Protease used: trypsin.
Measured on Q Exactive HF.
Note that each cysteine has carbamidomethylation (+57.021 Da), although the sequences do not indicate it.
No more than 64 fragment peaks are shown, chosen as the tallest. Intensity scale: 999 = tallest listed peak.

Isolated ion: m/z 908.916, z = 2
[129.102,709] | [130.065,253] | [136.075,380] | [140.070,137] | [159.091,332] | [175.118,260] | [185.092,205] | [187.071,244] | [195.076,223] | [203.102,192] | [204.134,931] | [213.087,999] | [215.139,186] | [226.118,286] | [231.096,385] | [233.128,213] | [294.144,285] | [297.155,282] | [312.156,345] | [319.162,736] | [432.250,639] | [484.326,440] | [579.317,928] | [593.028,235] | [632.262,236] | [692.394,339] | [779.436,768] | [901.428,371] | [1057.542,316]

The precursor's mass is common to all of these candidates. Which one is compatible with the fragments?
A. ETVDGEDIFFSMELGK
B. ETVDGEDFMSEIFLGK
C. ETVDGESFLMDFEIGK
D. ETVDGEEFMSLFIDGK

Best fit: D

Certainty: 99%
Interpreted peaks:
* 129.102 = y1-H2O
* 187.071 = internal-GE
* 203.102 = a2
* 204.134 = y2
* 213.087 = b2-H2O
* 231.096 = b2
* 312.156 = b3-H2O
* 319.162 = y3
* 432.250 = y4
* 579.317 = y5
* 692.394 = y6
* 779.436 = y7
* 1057.542 = y9